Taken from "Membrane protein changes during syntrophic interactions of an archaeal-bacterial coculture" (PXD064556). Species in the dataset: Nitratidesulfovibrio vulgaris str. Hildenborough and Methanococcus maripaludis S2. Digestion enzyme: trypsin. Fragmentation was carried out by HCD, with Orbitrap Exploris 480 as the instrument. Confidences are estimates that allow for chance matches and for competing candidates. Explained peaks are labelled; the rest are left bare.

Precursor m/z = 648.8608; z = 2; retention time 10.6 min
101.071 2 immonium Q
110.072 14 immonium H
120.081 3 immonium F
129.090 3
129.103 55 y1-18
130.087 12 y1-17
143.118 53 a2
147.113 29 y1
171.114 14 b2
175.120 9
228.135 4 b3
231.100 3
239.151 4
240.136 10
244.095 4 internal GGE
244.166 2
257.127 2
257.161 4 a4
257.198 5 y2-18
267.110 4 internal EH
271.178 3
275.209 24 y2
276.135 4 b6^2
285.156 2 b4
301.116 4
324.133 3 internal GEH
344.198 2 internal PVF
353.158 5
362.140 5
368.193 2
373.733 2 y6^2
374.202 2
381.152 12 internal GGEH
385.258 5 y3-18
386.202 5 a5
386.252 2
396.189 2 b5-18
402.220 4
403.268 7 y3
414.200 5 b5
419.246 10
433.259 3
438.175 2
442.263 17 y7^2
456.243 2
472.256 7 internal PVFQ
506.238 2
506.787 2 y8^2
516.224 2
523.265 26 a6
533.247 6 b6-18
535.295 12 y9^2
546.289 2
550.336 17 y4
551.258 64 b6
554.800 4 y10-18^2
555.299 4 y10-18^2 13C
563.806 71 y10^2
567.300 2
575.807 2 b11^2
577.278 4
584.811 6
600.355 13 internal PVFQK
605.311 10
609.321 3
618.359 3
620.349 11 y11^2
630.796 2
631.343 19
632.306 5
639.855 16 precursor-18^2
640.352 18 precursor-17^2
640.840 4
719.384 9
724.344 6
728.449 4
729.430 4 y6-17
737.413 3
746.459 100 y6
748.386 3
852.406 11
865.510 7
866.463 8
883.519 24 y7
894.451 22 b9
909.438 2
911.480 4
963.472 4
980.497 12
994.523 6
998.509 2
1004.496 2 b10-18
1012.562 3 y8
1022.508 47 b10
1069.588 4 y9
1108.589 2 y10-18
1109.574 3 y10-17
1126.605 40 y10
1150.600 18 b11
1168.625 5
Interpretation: GIGGEHPVFQKK 0.99
Mods: none | Molecular formula: C59H93N17O16 | Monoisotopic mass: 1295.6986 Da | Precursor mass error: +6.5 ppm | Matched intensity: 78% | Protein match: Vitamin B12-dependent ribonucleotide reductase (DVU_3379, Q725P5) | Location: 705-716